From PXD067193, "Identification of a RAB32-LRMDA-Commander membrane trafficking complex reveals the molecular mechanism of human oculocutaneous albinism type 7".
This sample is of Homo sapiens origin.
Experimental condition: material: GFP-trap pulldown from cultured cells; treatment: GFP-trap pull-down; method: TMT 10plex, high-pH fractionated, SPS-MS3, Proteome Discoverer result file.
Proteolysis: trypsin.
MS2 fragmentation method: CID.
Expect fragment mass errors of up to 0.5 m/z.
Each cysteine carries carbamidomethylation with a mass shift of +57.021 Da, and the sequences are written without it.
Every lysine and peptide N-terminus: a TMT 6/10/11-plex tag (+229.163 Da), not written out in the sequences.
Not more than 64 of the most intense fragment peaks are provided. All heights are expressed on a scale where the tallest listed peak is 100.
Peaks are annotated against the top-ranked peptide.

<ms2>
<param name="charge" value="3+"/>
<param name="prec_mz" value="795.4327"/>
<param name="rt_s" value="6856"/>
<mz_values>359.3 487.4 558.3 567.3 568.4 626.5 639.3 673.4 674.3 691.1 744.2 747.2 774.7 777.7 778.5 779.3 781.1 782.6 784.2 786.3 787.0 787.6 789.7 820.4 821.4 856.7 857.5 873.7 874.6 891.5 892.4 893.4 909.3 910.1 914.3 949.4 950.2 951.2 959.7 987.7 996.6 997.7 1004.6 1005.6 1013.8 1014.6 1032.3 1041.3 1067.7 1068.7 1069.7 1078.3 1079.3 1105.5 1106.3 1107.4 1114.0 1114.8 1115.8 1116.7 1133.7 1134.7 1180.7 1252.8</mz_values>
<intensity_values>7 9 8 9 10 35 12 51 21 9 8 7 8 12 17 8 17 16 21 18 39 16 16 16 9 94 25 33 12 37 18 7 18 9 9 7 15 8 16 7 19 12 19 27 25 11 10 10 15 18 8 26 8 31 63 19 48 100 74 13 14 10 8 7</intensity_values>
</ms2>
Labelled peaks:
y4 568.4
y5 639.3
y6 996.6
y7 1067.7
y8 1180.7
y9++ 626.5
y10++ 691.1
y13++ 856.7
y14++ 914.3
y15++ 949.4
y16++ 1013.8
b1 359.3
b2 487.4
b3 558.3
b4 673.4
b5 820.4
b6 891.5
b7 1004.6
b8 1133.7
b8++ 567.3
b12++ 873.7
b13++ 909.3
b14++ 959.7
b15++ 1041.3
b16++ 1105.5
b15-H2O++ 1032.3
prec-H2O+++ 789.7
b4 M+1 674.3
b5 M+1 821.4
b6 M+1 892.4
y6 M+1 997.7
b8 M+1 1134.7
Call: EQADFAIEALAKATYER, probability 65% / EQADFALEALAKATYER, probability 30%
Measured neutral mass: 2383.276 Da